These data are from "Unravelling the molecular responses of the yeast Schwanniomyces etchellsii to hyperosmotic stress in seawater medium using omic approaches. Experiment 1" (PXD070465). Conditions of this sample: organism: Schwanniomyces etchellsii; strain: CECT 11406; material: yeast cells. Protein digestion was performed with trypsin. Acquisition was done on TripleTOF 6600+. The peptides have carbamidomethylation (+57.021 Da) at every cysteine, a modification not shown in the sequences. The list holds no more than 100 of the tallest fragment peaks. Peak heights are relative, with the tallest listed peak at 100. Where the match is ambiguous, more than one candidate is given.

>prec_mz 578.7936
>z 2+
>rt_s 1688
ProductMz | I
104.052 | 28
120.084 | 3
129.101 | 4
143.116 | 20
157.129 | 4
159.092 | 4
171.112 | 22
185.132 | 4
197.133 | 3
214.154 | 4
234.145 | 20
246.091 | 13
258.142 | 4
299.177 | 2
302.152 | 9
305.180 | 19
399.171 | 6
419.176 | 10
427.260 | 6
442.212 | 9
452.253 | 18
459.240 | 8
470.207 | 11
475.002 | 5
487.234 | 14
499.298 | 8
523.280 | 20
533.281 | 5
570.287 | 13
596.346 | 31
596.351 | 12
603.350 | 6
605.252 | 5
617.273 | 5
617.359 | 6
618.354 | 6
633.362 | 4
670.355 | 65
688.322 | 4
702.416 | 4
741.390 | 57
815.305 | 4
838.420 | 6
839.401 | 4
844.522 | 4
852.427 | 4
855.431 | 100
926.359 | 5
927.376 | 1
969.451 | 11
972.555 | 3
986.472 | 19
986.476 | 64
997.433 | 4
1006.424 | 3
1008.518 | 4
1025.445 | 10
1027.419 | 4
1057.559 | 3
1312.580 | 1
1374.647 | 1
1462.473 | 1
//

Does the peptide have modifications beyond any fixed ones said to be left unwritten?
Negative.

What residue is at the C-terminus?
Lysine, K.

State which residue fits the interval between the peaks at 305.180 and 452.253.
Subtraction gives 147.073, which matches the residue mass of phenylalanine (F) (147.068).

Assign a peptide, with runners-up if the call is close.
GLMNAFAFASK (99%)

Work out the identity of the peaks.
104.052: imm M, 120.084: imm F, 129.101: y1-H2O, 143.116: a2, 171.112: b2, 234.145: y2, 246.091: internal MN, 302.152: b3, 305.180: y3, 399.171: b4-NH3, 452.253: y4, 459.240: a5, 470.207: b5-NH3, 487.234: b5, 523.280: y5, 570.287: precursor-NH3 2+, 617.273: b6-NH3, 670.355: y6, 741.390: y7, 855.431: y8, 969.451: y9-NH3, 986.476: y9

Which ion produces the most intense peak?
mz=855.431; ion=y8; description=the last 8 residues (NAFAFASK), charge 1+

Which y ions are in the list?
y2, y3, y4, y5, y6, y7, y8 and y9.

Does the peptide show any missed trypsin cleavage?
Zero missed sites.